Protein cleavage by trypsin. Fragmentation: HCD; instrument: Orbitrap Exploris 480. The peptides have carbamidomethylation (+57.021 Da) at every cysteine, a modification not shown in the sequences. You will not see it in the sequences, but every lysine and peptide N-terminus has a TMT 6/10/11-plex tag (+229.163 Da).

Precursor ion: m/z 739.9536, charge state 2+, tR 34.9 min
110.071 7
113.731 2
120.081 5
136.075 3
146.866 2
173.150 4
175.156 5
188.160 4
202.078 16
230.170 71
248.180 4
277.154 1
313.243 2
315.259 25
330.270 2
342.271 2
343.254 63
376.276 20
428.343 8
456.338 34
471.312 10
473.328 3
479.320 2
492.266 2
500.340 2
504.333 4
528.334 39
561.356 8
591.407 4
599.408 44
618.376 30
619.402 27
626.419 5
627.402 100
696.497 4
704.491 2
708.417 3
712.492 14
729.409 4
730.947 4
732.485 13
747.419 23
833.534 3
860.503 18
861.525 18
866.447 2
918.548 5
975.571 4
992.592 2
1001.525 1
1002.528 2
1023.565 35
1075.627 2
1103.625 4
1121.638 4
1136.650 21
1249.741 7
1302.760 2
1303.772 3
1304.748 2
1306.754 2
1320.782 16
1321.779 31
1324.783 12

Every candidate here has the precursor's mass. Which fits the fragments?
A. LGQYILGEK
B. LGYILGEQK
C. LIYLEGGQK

LIYLEGGQK, listed as C. A count of matched b and y ions gives 5 for A, 6 for B and 16 for C.

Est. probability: 99%
Marked peaks:
y1 +K: 376.28
y2 +Q: 504.33
y3 +G: 561.36
y4 +G: 618.38
y5 +E: 747.42
y6 +L: 860.50
y7 +Y: 1023.57
y8 +I: 1136.65
b1 +L: 343.25
b2 +I: 456.34
b3 +Y: 619.40
b4 +L: 732.49
b5 +E: 861.53
b6 +G: 918.55
b7 +G: 975.57
b8 +Q: 1103.63
y5-H2O: 729.41
a1: 315.26
a2: 428.34
a3: 591.41
a4: 704.49
a5: 833.53
a8: 1075.63
parent-H2O^2: 730.95
int. IY: 277.15
imm. Y: 136.08
intact tag: 230.17